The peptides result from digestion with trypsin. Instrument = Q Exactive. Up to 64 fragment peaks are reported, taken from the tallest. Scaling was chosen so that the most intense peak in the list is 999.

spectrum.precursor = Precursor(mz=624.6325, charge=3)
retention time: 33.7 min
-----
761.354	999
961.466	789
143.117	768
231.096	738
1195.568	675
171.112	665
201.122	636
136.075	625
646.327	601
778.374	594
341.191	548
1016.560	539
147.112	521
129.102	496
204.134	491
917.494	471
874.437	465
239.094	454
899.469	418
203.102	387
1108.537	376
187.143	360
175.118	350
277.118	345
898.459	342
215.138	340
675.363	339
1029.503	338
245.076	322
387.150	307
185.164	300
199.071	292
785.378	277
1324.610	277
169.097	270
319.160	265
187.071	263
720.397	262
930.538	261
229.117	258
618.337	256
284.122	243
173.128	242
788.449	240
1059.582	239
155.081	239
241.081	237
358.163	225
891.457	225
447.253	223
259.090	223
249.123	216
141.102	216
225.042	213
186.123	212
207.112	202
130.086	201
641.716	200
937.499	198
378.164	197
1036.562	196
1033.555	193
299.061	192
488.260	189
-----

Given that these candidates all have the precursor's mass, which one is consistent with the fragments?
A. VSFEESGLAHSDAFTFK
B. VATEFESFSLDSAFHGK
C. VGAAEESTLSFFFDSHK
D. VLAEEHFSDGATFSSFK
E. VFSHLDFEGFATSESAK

Option B. Count the b and y ions that match: 1 for A, 12 for B, 1 for C, 1 for D and 1 for E.

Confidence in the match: almost certain, 99%
Fragment ions: y1 (147.112), y2 (204.134), y3 (341.191), y4 (488.260), y6 (646.327), y7 (761.354), y8 (874.437), y9 (961.466), y10 (1108.537), y11 (1195.568), y12 (1324.610), b2 (171.112), y1-H2O (129.102), y1-NH3 (130.086), y2-H2O (186.123), a2 (143.117), internal TEF (378.164)